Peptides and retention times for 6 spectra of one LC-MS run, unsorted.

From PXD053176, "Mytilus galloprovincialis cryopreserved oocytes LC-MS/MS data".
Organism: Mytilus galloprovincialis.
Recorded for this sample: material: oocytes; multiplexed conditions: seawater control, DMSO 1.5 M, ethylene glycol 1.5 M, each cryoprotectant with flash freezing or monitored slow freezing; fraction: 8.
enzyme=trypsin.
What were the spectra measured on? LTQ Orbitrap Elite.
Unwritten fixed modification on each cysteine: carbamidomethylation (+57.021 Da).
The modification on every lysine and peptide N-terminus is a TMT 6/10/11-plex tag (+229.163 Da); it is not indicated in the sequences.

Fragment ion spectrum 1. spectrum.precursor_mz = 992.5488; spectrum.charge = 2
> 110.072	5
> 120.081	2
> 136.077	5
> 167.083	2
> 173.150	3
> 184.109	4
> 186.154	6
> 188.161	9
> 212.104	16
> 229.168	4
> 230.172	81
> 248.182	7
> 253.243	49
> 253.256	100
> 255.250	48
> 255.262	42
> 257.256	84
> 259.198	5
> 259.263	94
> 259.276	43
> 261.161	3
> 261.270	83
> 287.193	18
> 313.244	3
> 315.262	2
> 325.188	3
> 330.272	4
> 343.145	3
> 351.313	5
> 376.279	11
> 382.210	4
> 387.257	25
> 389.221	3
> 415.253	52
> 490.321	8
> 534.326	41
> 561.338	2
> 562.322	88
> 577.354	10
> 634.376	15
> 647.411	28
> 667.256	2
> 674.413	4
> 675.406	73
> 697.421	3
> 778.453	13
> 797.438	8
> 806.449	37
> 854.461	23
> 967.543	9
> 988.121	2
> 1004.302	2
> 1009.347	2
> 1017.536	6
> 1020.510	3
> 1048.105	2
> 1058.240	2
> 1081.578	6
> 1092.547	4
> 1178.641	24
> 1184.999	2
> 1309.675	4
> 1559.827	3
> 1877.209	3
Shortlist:
* GQFLMPNIGYGSNK, probability 99%
Fragment ions: 376.279 y1; 490.321 y2; 577.354 y3; 634.376 y4; 797.438 y5; 854.461 y6; 967.543 y7; 1081.578 y8; 1178.641 y9; 1309.675 y10; 287.193 b1; 415.253 b2; 562.322 b3; 675.406 b4; 806.449 b5; 1017.536 b7; 259.198 a1; 387.257 a2; 534.326 a3; 647.411 a4; 778.453 a5; 325.188 int(PNI); 343.145 int(MPN); 382.210 int(PNIG); 389.221 int(QFL); 120.081 F immonium; 136.077 Y immonium; 230.172 intact tag
Retention time: 139.3 min

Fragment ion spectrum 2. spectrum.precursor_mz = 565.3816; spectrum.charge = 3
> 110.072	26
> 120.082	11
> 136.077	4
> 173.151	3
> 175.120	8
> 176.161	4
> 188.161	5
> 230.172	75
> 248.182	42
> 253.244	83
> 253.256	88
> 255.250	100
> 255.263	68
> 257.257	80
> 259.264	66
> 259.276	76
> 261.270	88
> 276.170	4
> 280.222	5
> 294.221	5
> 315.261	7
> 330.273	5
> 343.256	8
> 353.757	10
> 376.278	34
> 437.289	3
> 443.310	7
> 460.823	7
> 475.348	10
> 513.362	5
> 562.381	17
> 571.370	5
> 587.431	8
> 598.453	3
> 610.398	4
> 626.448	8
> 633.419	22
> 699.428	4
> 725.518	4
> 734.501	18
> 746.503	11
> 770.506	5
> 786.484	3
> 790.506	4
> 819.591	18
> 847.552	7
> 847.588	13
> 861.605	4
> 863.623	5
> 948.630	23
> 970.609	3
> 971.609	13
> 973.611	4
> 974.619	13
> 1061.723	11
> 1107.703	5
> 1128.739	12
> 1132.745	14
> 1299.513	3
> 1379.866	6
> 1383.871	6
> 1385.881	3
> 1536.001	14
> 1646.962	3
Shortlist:
* KFLTLASVK, probability 99%
Fragment ions: 376.278 y1; 475.348 y2; 562.381 y3; 633.419 y4; 746.503 y5; 847.552 y6; 1107.703 y8; 587.431 b1; 294.221 b1^2; 734.501 b2; 847.588 b3; 948.630 b4; 1061.723 b5; 1132.745 b6; 610.398 b7^2; 819.591 a3; 120.082 F immonium; 230.172 intact tag
Retention time: 121.8 min

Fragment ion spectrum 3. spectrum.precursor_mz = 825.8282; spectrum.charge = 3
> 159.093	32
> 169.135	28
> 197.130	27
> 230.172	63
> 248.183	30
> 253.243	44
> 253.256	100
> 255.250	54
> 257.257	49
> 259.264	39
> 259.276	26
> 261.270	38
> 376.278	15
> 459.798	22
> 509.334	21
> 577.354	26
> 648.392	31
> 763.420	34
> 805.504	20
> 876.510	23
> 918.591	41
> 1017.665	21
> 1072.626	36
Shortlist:
* KSMLVWSLPVIDASNK, probability 99%
Fragment ions: 376.278 y1; 577.354 y3; 648.392 y4; 763.420 y5; 876.510 y6; 1072.626 y8; 805.504 b3; 918.591 b4; 459.798 b4^2; 1017.665 b5; 509.334 b5^2; 159.093 W immonium; 230.172 intact tag
Retention time: 159.2 min

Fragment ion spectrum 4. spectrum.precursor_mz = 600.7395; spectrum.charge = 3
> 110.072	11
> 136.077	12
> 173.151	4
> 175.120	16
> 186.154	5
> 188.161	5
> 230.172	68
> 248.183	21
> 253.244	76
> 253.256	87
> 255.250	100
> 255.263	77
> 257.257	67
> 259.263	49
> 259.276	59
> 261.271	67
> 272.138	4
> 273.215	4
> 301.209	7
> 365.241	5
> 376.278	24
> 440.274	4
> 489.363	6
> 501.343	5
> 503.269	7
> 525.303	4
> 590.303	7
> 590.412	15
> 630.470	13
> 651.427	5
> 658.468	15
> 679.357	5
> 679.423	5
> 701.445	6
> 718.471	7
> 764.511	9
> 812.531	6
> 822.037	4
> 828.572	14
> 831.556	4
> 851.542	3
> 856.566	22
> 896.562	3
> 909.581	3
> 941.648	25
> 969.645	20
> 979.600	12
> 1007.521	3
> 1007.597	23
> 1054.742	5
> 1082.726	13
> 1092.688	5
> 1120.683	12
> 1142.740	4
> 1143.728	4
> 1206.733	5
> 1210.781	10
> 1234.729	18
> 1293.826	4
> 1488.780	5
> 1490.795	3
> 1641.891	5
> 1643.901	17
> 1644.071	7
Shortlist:
* AKPTLLQTIK, probability 99%
Fragment ions: 376.278 y1; 489.363 y2; 590.412 y3; 718.471 y4; 831.556 y5; 1142.740 y8; 301.209 b1; 658.468 b2; 856.566 b4; 701.445 y4-NH3; 1293.826 b8-H2O; 273.215 a1; 630.470 a2; 828.572 a4; 230.172 intact tag
Retention time: 109.8 min

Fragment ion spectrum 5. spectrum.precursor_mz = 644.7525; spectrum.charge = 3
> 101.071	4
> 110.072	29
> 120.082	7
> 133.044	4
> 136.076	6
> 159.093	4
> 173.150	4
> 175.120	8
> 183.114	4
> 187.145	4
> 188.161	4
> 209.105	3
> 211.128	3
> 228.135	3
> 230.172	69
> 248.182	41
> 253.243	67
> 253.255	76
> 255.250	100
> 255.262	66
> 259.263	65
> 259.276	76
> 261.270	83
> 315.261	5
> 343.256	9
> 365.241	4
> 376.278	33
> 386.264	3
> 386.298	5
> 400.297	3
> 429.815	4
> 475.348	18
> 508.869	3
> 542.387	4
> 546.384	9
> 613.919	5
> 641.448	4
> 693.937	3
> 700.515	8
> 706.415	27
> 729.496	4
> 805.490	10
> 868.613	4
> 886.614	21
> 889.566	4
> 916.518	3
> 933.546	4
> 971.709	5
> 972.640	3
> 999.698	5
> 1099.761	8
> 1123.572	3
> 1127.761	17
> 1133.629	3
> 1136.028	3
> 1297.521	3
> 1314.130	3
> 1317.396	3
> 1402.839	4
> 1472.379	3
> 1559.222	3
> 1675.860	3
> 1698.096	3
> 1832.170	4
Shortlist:
* LKVSLQVCAVK, probability 99%
Fragment ions: 376.278 y1; 475.348 y2; 546.384 y3; 706.415 y4; 805.490 y5; 933.546 y6; 343.256 b1; 700.515 b2; 400.297 b3^2; 886.614 b4; 999.698 b5; 1127.761 b6; 613.919 b7^2; 693.937 b8^2; 916.518 y6-NH3; 868.613 b4-H2O; 315.261 a1; 971.709 a5; 1099.761 a6; 101.071 Q immonium; 133.044 C(cam) immonium; 230.172 intact tag
Retention time: 117.4 min

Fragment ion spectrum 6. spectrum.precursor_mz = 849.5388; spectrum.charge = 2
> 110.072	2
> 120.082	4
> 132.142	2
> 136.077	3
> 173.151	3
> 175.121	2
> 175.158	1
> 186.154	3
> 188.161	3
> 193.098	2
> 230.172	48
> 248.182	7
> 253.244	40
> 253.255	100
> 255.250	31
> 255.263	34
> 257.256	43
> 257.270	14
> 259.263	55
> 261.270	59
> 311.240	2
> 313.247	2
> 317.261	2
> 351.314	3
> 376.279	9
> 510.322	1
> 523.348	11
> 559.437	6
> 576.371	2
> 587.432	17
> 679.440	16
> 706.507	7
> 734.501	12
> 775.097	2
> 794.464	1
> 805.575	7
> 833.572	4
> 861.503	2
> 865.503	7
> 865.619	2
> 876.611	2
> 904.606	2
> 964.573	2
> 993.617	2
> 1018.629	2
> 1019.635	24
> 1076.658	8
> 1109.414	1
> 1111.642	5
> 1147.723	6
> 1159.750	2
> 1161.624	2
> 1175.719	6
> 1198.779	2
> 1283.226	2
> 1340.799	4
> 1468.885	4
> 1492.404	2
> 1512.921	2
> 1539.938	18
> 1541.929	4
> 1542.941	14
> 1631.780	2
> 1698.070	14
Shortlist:
* KFVADGVFK, probability 99%
Fragment ions: 376.279 y1; 523.348 y2; 679.440 y4; 794.464 y5; 865.503 y6; 964.573 y7; 1111.642 y8; 587.432 b1; 734.501 b2; 833.572 b3; 904.606 b4; 1019.635 b5; 510.322 b5^2; 1076.658 b6; 1175.719 b7; 559.437 a1; 706.507 a2; 805.575 a3; 876.611 a4; 1698.070 precursor; 120.082 F immonium; 230.172 intact tag
Retention time: 112.1 min